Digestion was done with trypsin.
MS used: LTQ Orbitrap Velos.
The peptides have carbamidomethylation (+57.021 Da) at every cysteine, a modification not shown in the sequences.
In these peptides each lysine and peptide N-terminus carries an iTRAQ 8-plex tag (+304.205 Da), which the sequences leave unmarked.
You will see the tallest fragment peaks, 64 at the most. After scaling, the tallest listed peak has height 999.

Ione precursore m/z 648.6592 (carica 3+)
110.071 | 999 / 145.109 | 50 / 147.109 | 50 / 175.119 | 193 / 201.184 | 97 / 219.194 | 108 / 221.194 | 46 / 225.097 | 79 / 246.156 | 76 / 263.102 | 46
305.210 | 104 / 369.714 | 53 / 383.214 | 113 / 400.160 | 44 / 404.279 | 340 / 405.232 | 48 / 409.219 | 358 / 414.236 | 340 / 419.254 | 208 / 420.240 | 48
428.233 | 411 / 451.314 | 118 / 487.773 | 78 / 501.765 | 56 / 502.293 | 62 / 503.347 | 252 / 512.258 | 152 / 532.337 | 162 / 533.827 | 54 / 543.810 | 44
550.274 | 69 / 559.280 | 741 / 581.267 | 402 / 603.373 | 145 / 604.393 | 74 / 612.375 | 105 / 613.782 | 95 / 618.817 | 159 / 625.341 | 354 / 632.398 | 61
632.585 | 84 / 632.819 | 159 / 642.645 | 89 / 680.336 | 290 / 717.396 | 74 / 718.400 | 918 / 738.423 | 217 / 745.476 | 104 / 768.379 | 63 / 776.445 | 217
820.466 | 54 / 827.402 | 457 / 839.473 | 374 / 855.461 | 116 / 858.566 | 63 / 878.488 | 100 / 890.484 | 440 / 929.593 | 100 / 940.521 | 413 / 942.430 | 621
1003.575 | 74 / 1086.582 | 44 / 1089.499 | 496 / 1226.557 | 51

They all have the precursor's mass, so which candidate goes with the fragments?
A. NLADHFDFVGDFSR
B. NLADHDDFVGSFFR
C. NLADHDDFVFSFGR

A: NLADHFDFVGDFSR.

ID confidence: near certain, 99%
Explained peaks:
- y1, 175.119
- y3, 409.219
- y5, 581.267
- y6, 680.336
- y7, 827.402
- y8, 942.430
- y9, 1089.499
- y10, 1226.557
- y10^2, 613.782
- b1, 419.254
- b2, 532.337
- b3, 603.373
- b4, 718.400
- b5, 855.461
- b5^2, 428.233
- b6^2, 501.765
- b7^2, 559.280
- b8^2, 632.819
- b11^2, 768.379
- b7-18^2, 550.274
- precursor-18^3, 642.645
- internal-FD, 263.102
- internal-DHF, 400.160
- H immonium, 110.071
- intact tag, 305.210